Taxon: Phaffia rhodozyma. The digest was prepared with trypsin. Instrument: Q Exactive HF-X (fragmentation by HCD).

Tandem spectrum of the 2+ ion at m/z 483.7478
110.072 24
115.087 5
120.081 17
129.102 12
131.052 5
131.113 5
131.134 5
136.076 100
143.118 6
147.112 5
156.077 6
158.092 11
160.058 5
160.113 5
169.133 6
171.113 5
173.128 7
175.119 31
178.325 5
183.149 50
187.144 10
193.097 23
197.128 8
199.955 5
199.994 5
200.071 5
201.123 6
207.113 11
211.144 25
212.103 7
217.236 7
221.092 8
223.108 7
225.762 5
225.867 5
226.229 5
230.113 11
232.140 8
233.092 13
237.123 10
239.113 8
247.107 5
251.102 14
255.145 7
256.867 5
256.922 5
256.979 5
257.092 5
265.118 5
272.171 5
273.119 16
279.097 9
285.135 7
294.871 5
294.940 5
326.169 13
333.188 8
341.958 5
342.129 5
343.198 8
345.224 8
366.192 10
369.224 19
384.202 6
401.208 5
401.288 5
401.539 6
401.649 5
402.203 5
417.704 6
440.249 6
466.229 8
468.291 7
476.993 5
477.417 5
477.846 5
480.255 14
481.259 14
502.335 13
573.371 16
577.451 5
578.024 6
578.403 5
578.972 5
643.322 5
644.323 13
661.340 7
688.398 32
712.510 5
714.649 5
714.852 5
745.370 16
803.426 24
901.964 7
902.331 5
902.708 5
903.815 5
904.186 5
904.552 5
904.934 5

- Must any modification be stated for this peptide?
  No, none.

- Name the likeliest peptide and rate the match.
  #1 YDDATLLR 0.99

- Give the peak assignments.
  {"175.119": "y(1)", "401.288": "y(3)", "502.335": "y(4)", "573.371": "y(5)", "688.398": "y(6)", "803.426": "y(7)", "279.097": "b(2)", "158.092": "y(1)-17", "251.102": "a(2)", "136.076": "Imm-Y"}

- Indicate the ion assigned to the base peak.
  m/z 136.076 is Imm-Y: the immonium ion of tyrosine.